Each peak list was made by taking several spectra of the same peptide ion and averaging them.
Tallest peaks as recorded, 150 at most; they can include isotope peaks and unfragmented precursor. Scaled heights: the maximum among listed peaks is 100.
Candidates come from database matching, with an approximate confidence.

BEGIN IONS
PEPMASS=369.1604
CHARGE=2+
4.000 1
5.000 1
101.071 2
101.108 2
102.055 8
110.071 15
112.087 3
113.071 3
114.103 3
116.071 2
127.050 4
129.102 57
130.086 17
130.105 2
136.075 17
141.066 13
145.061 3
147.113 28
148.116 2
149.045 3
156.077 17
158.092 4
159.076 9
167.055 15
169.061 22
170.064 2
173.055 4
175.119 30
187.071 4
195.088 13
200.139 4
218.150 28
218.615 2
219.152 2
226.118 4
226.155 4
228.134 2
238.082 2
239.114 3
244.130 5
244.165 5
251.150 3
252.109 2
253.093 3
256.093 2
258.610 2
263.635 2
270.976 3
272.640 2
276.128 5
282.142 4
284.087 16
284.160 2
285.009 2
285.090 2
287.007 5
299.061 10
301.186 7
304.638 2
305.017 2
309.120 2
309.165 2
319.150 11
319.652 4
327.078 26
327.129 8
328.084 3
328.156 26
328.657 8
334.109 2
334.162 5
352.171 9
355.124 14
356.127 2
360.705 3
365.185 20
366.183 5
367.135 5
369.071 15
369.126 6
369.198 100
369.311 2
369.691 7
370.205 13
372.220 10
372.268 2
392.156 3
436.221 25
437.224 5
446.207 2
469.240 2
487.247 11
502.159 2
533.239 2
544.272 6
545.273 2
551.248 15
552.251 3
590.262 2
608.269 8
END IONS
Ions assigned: 147.11: y1+, 218.15: y2+, 365.19: y3+, 436.22: y4+, 218.62: y4++, 551.25: y5+, 276.13: y5++, 608.27: y6+, 304.64: y6++, 187.07: b2+, 129.10: y1-H2O+, 130.09: y1-NH3+, 200.14: y2-H2O+, 301.19: y3-CH4SO+, 372.22: y4-CH4SO+, 487.25: y5-CH4SO+, 533.24: y5-H2O+, 244.13: y5-CH4SO++, 544.27: y6-CH4SO+, 590.26: y6-H2O+, 272.64: y6-CH4SO++, 169.06: b2-H2O+, 284.09: b3-H2O+, 355.12: b4-H2O+, 502.16: b5-H2O+, 102.06: a1+, 159.08: a2+, 334.11: internal DAM[Oxidation], 101.11: imm K, 130.11: y1-H2O+ iso1, 148.12: y1+ iso1, 170.06: b2-H2O+ iso1, 219.15: y2+ iso1, 285.09: b3-H2O+ iso1, 356.13: b4-H2O+ iso1, 366.18: y3+ iso1, 437.22: y4+ iso1, 545.27: y6-CH4SO+ iso1, 552.25: y5+ iso1
Candidate: EGDAM[Oxidation]AK (secure)
Formula: C28H48N8O13S
Calculated monoisotopic mass: 736.3062 Da
Cleavages seen: 6 of 6
Order not fixed by the main ion series: none

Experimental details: Taxonomy: Escherichia coli. Fragmentation: HCD.